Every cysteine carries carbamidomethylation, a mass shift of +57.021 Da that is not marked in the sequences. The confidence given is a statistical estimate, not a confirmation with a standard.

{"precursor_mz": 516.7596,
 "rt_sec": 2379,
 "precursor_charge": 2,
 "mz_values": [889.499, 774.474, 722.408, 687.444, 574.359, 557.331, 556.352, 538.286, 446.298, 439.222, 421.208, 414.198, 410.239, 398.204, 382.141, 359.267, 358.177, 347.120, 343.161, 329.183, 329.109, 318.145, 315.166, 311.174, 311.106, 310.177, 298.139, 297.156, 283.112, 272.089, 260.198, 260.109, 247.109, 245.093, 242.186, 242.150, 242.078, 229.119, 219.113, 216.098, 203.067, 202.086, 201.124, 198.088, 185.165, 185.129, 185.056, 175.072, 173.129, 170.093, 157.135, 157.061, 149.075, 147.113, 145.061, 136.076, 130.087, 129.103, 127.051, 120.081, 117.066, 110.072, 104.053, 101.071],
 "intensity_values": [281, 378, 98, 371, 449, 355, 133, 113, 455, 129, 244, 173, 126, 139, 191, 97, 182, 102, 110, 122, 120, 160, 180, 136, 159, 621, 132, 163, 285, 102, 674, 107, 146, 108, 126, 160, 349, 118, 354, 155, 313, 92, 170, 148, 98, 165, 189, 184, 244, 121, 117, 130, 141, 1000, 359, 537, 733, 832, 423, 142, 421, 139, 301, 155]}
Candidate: M[Oxidation]YALVEYK
P(correct): 99%
Modified residues: oxidation on M1
Formula: C48H73N9O14S
Calculated monoisotopic mass: 1031.4998 Da
Precursor error: +4.7 ppm
Observed mass: 1031.505 Da
Residues the ladder does not order: M1-Y2
Peak assignments: 147.11 y1 +K; 310.18 y2 +Y; 439.22 y3 +E; 538.29 y4 +V; 722.41 y6 +AL; 311.11 b2 +M[Oxidation]Y; 382.14 b3 +A; 129.10 y1-H2O; 130.09 y1-NH3; 421.21 y3-H2O; 247.11 b2-CH4SO; 318.15 b3-CH4SO; 283.11 a2; 104.05 imm M; 136.08 imm Y
Likely co-fragmented peptide: GSDSLQSVLK, 2+, precursor 517.28. Ions: 145.06 b2; 260.20 y2; 347.12 b4; 359.27 y3; 446.30 y4; 574.36 y5; 687.44 y6; 774.47 y7; 889.50 y8

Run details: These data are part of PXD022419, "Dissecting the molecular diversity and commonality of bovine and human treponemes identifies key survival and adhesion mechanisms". Experimental condition: material: cell pellet. Digest: trypsin. Instrument of acquisition: Q Exactive.